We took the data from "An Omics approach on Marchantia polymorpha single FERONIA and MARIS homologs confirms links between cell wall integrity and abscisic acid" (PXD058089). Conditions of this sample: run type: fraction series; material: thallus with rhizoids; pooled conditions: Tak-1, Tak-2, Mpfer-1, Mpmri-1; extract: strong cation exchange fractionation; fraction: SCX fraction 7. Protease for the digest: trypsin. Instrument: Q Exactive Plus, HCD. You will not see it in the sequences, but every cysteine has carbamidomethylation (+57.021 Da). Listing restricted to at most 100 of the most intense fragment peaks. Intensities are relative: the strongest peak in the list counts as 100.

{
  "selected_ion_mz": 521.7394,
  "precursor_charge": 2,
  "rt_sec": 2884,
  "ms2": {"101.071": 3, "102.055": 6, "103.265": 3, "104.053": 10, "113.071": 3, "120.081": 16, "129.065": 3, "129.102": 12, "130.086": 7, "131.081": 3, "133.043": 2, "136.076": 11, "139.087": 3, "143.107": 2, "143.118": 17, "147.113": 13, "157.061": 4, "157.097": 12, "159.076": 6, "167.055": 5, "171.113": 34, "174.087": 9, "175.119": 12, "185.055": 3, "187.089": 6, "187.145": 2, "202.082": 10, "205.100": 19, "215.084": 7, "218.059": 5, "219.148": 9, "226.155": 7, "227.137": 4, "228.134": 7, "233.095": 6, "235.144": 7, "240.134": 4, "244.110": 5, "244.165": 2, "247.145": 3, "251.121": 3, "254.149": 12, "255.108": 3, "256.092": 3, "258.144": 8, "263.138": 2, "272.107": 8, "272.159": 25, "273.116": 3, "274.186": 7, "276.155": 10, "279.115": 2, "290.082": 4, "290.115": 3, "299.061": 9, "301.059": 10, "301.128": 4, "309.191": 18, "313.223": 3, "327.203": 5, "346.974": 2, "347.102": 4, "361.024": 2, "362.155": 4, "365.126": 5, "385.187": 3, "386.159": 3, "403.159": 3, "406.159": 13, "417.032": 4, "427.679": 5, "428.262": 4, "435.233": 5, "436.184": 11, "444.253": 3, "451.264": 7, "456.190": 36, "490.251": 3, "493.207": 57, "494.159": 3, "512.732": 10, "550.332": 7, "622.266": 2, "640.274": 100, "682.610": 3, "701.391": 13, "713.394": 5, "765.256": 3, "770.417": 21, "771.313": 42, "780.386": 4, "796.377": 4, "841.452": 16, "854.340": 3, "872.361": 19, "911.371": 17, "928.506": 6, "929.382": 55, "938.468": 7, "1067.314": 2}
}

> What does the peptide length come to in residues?
9 residues.

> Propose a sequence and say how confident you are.
LGTMFGCEK (99%)

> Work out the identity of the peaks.
imm(E) at 102.055, imm(M) at 104.053, imm(F) at 120.081, y1-H2O at 129.102, y1-NH3 at 130.086, internal GT-CO at 131.081, imm(C(cam)) at 133.043, a2 at 143.118, y1 at 147.113, internal GT at 159.076, b2 at 171.113, internal TM-CO at 205.100, internal TM-H2O at 215.084, internal GC at 218.059, internal TM at 233.095, a3 at 244.165, internal MF-CO at 251.121, b3-H2O at 254.149, y2-H2O at 258.144, internal GTM-H2O at 272.107, b3 at 272.159, y2 at 276.155, internal MF at 279.115, internal CE at 290.082, internal GTM at 290.115, internal GCE at 347.102, internal FGC at 365.126, b4-H2O at 385.187, y6^2 at 386.159, y7-H2O^2 at 427.679, y3 at 436.184, y8-H2O^2 at 456.190, y4 at 493.207, precursor-H2O^2 at 512.732, y5-H2O at 622.266, y5 at 640.274, y6 at 771.313, y7 at 872.361, y8-H2O at 911.371, y8 at 929.382

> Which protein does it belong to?
Uncharacterized protein (Mp_3g21250, A0AAF6B364), residues 338 to 346 (not unique: other genes encoding it, 1).

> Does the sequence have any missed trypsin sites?
No missed cleavages.